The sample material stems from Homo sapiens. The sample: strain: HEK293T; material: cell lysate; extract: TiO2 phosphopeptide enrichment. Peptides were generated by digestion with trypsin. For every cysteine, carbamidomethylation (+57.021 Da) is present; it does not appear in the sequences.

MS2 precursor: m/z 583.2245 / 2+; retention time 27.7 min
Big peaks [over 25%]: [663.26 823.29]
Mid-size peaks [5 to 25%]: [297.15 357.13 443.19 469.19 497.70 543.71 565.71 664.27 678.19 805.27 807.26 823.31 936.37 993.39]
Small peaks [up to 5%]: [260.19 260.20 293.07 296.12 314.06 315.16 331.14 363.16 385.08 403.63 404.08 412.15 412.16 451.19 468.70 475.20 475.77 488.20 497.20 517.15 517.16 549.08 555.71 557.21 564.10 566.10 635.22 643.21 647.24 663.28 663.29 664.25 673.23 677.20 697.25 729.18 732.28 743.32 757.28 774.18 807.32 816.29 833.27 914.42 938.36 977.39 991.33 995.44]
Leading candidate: GDGLCCY(ph)LK, probability 0.99
Calculated monoisotopic mass: 1164.4345 Da; Error: -0.0 ppm; Bond coverage: 5 of 8; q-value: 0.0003; From protein: 17S U2 SnRNP complex component HTATSF1 (HTATSF1, O43719); Position in protein: 182-190; Species: Homo sapiens; Residues whose order the peaks leave open: G1-D2, C6-Y7, L8-K9
Labelled peaks:
823.29,y5
663.26,y4
993.39,y7
936.37,y6
412.15,y5²⁺
331.14,internal GLC
403.63,y5-NH3²⁺
260.20,y2
517.15,internal CY(ph)L
497.20,y7²⁺
564.10,internal CCY(ph)